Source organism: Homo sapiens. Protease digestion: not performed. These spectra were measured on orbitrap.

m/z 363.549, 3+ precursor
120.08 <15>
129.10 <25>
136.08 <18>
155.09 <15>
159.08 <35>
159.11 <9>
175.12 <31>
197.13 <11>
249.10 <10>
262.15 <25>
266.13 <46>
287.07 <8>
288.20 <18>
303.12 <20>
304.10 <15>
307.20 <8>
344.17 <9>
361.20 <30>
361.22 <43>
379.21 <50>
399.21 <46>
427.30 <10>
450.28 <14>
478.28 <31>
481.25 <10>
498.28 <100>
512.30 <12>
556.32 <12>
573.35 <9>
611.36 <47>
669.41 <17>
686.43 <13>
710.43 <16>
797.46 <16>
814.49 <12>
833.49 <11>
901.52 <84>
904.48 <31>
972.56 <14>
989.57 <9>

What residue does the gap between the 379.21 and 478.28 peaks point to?
A gap of 99.07 fits valine (V), residue mass 99.07.

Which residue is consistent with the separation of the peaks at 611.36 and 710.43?
The difference is 99.07, which corresponds to valine (V), residue mass 99.07.

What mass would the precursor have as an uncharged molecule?
The m/z less the proton mass (1.00728), all multiplied by 3, is 1087.625 Da.

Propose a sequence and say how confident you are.
1. HQLVLHSRV 99%

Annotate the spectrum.
y3 at 361.22, y4 at 498.28, y5 at 611.36, y6 at 710.43, b2 at 266.13, b3 at 379.21, b4 at 478.28, y4-NH3 at 481.25, b2-NH3 at 249.10, b3-H2O at 361.20, b5-H2O at 573.35, a4 at 450.28

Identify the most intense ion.
m/z 498.28 is labelled y4, which refers to the last 4 residues (HSRV), charge 1+.